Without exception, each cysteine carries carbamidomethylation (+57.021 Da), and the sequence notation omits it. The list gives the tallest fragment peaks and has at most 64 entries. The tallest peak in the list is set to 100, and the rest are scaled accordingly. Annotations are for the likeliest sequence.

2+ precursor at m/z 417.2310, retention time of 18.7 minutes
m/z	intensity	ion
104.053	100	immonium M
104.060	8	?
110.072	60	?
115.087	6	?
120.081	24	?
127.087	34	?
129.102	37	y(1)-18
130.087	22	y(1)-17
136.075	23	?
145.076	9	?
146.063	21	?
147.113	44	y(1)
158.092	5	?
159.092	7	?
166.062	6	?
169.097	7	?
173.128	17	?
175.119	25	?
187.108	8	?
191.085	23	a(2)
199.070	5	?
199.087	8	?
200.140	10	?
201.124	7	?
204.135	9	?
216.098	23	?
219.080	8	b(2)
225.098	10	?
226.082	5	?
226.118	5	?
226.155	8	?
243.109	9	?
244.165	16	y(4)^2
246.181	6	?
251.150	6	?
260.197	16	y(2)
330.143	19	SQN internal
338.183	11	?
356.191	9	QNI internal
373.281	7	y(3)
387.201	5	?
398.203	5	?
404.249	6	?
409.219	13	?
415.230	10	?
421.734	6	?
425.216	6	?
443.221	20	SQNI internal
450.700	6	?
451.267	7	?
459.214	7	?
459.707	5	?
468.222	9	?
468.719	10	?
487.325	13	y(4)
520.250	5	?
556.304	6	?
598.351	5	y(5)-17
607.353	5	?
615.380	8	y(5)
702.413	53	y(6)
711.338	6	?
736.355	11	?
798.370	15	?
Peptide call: MSQNILK
Confidence in the match: very high, 99%
Alternatives: nothing close
Explained intensity: 43%
Cleavages seen: 6 of 6
Source protein: Uncharacterized protein (LOC106570873, A0ABM3CXL7)
Residues: 448-454
Stretches of unproven order: none

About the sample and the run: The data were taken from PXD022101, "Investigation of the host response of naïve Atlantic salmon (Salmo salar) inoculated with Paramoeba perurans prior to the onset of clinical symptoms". Organism(s): Salmo salar. The sample: material: blood serum. The digest was prepared with trypsin. Precursors were fragmented using HCD; instrument: Q Exactive.